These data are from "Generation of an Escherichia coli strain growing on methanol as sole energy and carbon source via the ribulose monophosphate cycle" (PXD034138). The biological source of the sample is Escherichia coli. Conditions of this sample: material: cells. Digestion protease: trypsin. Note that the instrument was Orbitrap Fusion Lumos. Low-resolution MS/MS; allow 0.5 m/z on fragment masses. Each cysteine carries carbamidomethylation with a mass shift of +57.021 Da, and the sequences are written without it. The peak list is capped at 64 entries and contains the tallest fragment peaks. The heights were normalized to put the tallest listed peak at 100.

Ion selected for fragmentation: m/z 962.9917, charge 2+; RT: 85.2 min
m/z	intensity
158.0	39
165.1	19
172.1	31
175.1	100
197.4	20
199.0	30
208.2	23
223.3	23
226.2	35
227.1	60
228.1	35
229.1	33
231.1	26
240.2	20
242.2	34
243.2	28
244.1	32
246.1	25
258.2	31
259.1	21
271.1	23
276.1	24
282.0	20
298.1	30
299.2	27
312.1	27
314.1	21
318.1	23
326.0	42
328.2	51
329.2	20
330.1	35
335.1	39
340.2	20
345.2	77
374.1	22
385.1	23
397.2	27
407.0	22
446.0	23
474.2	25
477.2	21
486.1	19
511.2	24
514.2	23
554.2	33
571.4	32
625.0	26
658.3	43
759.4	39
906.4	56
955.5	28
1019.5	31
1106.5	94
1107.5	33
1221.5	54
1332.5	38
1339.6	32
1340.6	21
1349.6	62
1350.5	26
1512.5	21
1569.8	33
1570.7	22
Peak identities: 175.1 = y1 +R; 246.1 = y2 +A; 345.2 = y3 +V; 474.2 = y4 +E; 571.4 = y5 +P; 658.3 = y6 +S; 759.4 = y7 +T; 1019.5 = y9 +LF; 1106.5 = y10 +S; 1221.5 = y11 +D; 1349.6 = y12 +Q; 1569.8 = y14 +GY; 242.2 = b2 +LK; 158.0 = y1-NH3; 328.2 = a3; 385.1 = a4; 554.2 = y10^2+ or y5-NH3; 906.4 = y8 or b8; 1107.5 = y10 isotope; 1350.5 = y12 isotope; 1570.7 = y14 isotope
Ranked matches:
#1 LKNGYQDSLFTSPEVAR (confidence 99%)
Chemical formula: C85H133N23O28
Share of listed intensity explained: 44%
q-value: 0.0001
Source protein: Glucose-1-phosphatase (agp, P19926)
Location: 265-281
Species: Escherichia coli
Stretches of unproven order: L1-K2, G4-Y5, L9-F10